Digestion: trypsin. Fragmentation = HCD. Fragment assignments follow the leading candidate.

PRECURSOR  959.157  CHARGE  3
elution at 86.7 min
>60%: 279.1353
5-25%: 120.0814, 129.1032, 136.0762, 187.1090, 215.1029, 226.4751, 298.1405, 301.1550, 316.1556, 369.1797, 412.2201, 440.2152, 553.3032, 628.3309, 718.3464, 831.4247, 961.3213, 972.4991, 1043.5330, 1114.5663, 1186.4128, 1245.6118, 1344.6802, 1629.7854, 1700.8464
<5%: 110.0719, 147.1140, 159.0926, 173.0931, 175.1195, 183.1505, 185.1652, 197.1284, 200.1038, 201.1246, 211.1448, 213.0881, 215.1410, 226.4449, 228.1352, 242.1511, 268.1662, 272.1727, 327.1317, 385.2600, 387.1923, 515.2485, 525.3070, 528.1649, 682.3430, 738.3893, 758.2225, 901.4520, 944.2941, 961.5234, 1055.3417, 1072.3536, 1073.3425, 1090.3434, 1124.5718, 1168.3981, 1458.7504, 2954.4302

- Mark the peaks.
  175.1195 -> y1 +R, 272.1727 -> y2 +P, 385.2600 -> y3 +L, 738.3893 -> y6 +SHE, 901.4520 -> y7 +Y, 972.4991 -> y8 +A, 1043.5330 -> y9 +A, 1114.5663 -> y10 +A, 1245.6118 -> y11 +M, 1344.6802 -> y12 +V, 1629.7854 -> y15 +GDI, 1700.8464 -> y16 +A, 1124.5718 -> y21^2, 215.1029 -> b2 +DV, 316.1556 -> b3 +T, 387.1923 -> b4 +A, 515.2485 -> b5 +Q, 628.3309 -> b6 +I, 298.1405 -> b3-H2O, 369.1797 -> b4-H2O, 187.1090 -> a2, 242.1511 -> internal IAG, 110.0719 -> immonium H, 136.0762 -> immonium Y

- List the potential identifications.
  DVTAQIVYATIAGDIVMAAAYSHELPR, probability 99%

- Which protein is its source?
  Large ribosomal subunit protein uL18 C-terminal eukaryotes domain-containing protein (CFC21_079337, A0A9R1HZM9), residues 64 to 90 (shared; other genes: 6).

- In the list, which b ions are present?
  b2, b3, b4, b5 and b6.